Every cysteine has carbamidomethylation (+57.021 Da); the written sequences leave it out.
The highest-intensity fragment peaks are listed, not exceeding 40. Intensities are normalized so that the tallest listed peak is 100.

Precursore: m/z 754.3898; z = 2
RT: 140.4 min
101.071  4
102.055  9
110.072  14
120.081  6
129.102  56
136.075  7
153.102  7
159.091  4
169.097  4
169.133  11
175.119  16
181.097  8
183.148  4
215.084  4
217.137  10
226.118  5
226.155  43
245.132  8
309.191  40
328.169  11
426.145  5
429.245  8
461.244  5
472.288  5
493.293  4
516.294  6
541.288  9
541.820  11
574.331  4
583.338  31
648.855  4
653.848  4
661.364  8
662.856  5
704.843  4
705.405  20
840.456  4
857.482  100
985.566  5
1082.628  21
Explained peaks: [(175.119, "y1"), (217.137, "a2"), (226.155, "int. PK"), (245.132, "b2"), (328.169, "b3-H3PO4"), (426.145, "b3"), (429.245, "y8^2"), (461.244, "y4"), (493.293, "y9^2"), (541.820, "y10^2"), (574.331, "y5"), (583.338, "y11-H3PO4^2"), (648.855, "y12-H3PO4^2"), (661.364, "y6"), (705.405, "parent-H3PO4^2"), (840.456, "y8-NH3"), (857.482, "y8"), (1082.628, "y10")]
Candidate peptides:
1. LMT[Phospho]PKPVSIATNR: 99%
Theoretical neutral mass: 1506.7630 Da | Backbone bonds with an ion: 8 of 12 | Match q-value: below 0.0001 | Organism: Homo sapiens | Order taken from the database: L1-M2, P6-V7, A10-N12

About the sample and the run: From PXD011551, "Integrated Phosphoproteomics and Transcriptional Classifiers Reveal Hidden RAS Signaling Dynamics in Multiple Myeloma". This sample is of Homo sapiens origin. Recorded for this sample: health: multiple myeloma; strain: AMO-1; extract: phosphopeptide enrichment (Fe3+-IMAC). Digested with trypsin. Instrument = Q Exactive Plus; fragmentation = HCD.